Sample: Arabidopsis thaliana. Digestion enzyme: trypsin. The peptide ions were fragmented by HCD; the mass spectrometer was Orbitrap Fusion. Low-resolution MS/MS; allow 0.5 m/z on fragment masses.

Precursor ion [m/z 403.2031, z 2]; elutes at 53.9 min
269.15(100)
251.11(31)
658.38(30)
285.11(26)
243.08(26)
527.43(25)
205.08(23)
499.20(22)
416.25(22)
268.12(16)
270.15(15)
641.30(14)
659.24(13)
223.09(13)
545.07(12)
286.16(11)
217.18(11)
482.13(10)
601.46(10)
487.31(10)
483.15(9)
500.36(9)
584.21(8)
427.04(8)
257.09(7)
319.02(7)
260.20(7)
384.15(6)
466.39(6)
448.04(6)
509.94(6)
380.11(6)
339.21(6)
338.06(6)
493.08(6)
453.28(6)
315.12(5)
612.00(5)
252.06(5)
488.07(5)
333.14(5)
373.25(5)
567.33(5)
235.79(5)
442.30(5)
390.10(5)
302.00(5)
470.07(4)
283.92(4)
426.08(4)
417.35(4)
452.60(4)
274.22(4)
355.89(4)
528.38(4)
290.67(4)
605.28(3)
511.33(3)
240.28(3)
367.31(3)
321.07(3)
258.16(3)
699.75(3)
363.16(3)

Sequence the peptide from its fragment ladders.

Precursor m/z 403.2031, charge 2+, neutral mass 804.392 Da.

y ions: C-terminus first, starting mass water plus a proton (19.018):
y2 269.15: +250.13 = possibly C + F, or C + M(+15.99), or H + L/I, or S + Y
y3 416.25: +147.10 = F
y4 487.31: +71.06 = A
y5 601.46: +114.15 = N
y6 658.38: +56.92 = G
Going from the last y ion to the whole peptide (MH+): 147.02 = F

These singly charged ions give only part of the sequence: FGNAF<gap 250.13>.

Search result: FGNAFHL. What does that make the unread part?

- HL: calculated 250.143, observed 250.13
Total: 804.392 Da calculated, 804.392 Da from the precursor.

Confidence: near certain
Matched peaks: 205.08: b2, 251.11: y2-H2O, 269.15: y2, 373.25: b4-NH3, 416.25: y3, 417.35: y3 13C, 487.31: y4, 601.46: y5, 641.30: y6-NH3, 658.38: y6, 659.24: y6 13C